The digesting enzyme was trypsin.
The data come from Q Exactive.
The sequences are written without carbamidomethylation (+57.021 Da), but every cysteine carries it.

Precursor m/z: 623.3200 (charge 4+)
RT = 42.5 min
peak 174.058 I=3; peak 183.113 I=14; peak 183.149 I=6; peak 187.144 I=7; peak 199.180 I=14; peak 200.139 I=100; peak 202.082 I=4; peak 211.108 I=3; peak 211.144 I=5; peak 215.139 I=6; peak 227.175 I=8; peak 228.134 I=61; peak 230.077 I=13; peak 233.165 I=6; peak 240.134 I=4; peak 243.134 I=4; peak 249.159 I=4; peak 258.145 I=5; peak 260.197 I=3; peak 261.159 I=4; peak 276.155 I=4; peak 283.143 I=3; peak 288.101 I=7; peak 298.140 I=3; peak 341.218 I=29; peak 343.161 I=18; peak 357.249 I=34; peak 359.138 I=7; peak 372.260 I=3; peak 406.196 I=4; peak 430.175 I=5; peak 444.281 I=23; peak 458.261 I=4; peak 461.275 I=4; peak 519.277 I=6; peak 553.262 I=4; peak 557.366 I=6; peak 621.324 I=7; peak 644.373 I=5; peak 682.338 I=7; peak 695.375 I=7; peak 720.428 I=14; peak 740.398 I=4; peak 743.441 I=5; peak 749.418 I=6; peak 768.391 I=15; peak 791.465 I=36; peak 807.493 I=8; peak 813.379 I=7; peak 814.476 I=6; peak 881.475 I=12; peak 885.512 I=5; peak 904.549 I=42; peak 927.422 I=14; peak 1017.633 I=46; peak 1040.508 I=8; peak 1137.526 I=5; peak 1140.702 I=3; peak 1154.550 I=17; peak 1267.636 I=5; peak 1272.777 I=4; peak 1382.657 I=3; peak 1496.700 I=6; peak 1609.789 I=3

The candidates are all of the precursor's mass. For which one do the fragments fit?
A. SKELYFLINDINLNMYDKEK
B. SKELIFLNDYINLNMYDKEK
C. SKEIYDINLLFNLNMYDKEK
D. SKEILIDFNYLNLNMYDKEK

It's A: SKELYFLINDINLNMYDKEK. b and y ions that find a matching peak: 15 for A, 9 for B, 9 for C and 9 for D.

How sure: very strong, 99%
Annotation: y2-H2O (258.145) | y2 (276.155) | b4 (458.261) | y4 (519.277) | b5 (621.324) | y5 (682.338) | a6 (740.398) | b6 (768.391) | y6 (813.379) | b7 (881.475) | y7 (927.422) | y8 (1040.508) | y9-NH3 (1137.526) | y9 (1154.550) | y10 (1267.636) | y11 (1382.657) | y12 (1496.700) | y13 (1609.789)
Further peaks fit a co-eluting peptide: NIIIAYLSPIK, 2+, precursor 622.88. Ions: b2 (228.134) | y2 (260.197) | b3 (341.218) | y3 (357.249) | y4 (444.281) | y5 (557.366) | y6 (720.428) | y7 (791.465) | y8 (904.549) | y9 (1017.633)